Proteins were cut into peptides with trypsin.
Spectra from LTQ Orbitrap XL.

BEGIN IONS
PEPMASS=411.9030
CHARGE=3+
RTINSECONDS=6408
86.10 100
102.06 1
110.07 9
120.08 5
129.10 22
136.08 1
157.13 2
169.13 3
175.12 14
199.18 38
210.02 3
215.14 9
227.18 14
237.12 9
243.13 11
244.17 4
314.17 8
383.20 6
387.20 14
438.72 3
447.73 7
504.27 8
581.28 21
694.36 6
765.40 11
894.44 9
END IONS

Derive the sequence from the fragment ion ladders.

With m/z 411.9030 and charge 3+, the precursor has a neutral mass of 1232.687 Da.

For the y series, read from the C-terminus and start from water plus a proton (19.018):
y1 175.12: +156.10 = R
y3 387.20: +212.08 = a gap that fits D + P (order open)
y5 581.28: +194.08 = a gap that fits G + H (order open)
y6 694.36: +113.08 = L/I
y7 765.40: +71.04 = A
y8 894.44: +129.04 = E
What remains between the final y ion and the whole peptide (MH+)? 339.25 = a gap of unknown composition

The steps fix <gap 339.25>EAL<gap 194.08><gap 212.08>R, where a mass stands for residues that they leave open. Leu and Ile weigh the same, so both are written L.

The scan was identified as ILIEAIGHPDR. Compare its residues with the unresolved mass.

339.25: ILI, 339.252 by calculation
194.08: GH, 194.080 by calculation
212.08: PD, 212.080 by calculation
The whole peptide comes to 1232.688 Da, against 1232.687 measured.

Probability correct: 99%
Peak labels: Imm-L/I (86.10); a2 (199.18); y5 (581.28); y1 (175.12); b2 (227.18); y3 (387.20); y7 (765.40); int. IE (243.13); int. IE-CO (215.14); Imm-H (110.07); y8 (894.44); int. IEA (314.17); y9^2 (504.27); y8^2 (447.73); y7^2 (383.20); y6 (694.36); y8-H2O^2 (438.72); Imm-E (102.06)